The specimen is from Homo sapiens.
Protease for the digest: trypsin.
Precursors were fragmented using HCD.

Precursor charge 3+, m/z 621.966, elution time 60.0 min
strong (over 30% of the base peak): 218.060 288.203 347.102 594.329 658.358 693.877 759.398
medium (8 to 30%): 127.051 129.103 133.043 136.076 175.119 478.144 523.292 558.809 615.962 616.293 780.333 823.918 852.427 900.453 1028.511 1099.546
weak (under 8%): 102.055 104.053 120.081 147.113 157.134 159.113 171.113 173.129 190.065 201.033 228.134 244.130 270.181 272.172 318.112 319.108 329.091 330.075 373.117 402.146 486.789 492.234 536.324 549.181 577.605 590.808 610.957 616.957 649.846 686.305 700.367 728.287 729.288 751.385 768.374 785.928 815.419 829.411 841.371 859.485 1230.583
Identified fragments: 175.12 y1+, 288.20 y2+, 523.29 y10++, 558.81 y11++, 594.33 y12++, 658.36 y13++, 693.88 y14++, 759.40 y15++, 823.92 y16++, 852.43 y17++, 218.06 b2+, 347.10 b3+, 478.14 b4+, 549.18 b5+, 649.85 y13-NH3++, 329.09 b3-H2O+, 780.33 b16-NH3++, 133.04 a1+, 190.07 a2+, 319.11 a3+, 615.96 parent-H2O+++, 616.29 parent-NH3+++, 171.11 internal AV, 318.11 internal GEM, 102.06 imm E, 104.05 imm M
Candidate: C[+57.0215]GEMAQAASAAVTRGDLR [99%]
Theoretical neutral mass: 1862.8727 Da; Intensity explained: 77%; Bond coverage: 10 of 17; From protein: Valine--tRNA ligase (VARS1, P26640); Position in protein: 682-699; Protein's organism: Homo sapiens; Precursor neutral mass: 1862.876 Da